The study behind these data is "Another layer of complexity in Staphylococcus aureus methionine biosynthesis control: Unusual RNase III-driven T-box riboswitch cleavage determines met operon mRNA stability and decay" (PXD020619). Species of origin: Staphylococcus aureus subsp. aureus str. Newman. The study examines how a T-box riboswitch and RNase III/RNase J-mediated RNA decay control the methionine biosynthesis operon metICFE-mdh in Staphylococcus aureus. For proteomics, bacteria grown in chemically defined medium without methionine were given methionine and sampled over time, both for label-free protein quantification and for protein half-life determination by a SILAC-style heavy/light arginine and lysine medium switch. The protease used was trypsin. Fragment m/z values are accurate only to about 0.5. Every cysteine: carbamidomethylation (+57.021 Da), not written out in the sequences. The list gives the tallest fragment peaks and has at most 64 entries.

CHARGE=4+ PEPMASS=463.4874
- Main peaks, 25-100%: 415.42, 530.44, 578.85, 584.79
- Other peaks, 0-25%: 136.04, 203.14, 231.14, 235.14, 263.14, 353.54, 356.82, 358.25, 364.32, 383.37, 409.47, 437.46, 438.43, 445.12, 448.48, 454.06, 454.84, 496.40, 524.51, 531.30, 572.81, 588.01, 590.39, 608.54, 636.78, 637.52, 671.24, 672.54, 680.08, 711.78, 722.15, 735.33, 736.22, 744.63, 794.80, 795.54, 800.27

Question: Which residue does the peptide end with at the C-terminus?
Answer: Lysine, written K.

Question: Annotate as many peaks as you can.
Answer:
y4	496.40
y11^3+	415.42
y12^2+ +D	680.08
y13^2+ +E	744.63
y15^3+ +YT	584.79
b2 +VY	263.14
b5 +TED	608.54
b8^2+ +GKI	454.06
y14-H2O^3+	524.51
y15-H2O^3+	578.85
b5-H2O	590.39
b11-H2O^2+	588.01
a2	235.14
imm Y	136.04

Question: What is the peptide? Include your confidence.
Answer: VYTEDGKIDNGYIHVK
Assignment confidence: almost certain

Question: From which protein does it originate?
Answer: N-acetylglucosamine-6-phosphate deacetylase (nagA, A0A0H3K7G5), residues 11 to 26.

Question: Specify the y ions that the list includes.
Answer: y4, y11, y12, y13 and y15.

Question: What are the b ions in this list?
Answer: b2, b5 and b8.

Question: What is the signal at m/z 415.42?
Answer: It is y11^3+ at m/z 415.42: the last 11 residues (GKIDNGYIHVK), charge 3+.